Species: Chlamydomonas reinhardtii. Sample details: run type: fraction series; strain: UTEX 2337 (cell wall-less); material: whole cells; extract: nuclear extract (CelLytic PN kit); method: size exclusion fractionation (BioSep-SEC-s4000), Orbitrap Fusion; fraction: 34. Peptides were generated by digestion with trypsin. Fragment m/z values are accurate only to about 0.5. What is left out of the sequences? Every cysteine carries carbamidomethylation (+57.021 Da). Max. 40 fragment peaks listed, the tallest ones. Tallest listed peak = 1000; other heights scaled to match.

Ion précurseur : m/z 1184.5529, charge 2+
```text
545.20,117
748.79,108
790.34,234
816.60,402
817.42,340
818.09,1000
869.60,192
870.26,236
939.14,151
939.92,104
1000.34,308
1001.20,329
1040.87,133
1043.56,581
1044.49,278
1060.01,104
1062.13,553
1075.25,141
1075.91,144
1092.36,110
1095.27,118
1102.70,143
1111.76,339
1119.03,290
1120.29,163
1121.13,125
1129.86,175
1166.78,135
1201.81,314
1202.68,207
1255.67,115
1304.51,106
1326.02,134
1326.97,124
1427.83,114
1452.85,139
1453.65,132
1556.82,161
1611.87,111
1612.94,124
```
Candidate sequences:
* AGPKEDVDEEDFQEYLKEVK, probability 0.90
Modifications: none; Elemental formula: C104H158N24O39; Monoisotopic mass: 2367.1118 Da; Bond coverage: 3 of 19; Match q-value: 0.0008; Organism: Chlamydomonas reinhardtii
Matched peaks: 1062.13 = b18²⁺ | 1111.76 = b19²⁺ or y18-H2O²⁺ | 1427.83 = y11 | 1556.82 = y12